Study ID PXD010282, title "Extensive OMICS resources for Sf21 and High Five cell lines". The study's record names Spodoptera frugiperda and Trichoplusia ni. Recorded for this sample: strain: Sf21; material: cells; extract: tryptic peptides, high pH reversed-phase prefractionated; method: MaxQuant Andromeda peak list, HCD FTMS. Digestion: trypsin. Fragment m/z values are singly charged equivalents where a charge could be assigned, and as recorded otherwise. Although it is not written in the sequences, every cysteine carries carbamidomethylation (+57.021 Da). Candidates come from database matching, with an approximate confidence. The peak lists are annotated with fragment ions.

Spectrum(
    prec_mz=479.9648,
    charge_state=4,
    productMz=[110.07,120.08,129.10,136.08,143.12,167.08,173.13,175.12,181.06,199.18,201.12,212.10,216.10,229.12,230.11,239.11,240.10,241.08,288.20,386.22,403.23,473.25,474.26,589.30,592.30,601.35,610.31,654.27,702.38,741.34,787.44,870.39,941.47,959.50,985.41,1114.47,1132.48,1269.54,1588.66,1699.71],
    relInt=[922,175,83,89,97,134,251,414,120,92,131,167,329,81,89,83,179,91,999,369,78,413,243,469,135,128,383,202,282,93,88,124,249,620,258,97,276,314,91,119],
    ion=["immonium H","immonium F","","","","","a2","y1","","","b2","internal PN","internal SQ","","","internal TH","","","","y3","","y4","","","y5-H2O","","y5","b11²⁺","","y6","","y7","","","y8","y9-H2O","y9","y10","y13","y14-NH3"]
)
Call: LSQMSTHFDEMHSPNR
Confidence in the match: 99%
Modified residues: none
Formula: C79H121N25O27S2
Calculated mass: 1915.8305 Da
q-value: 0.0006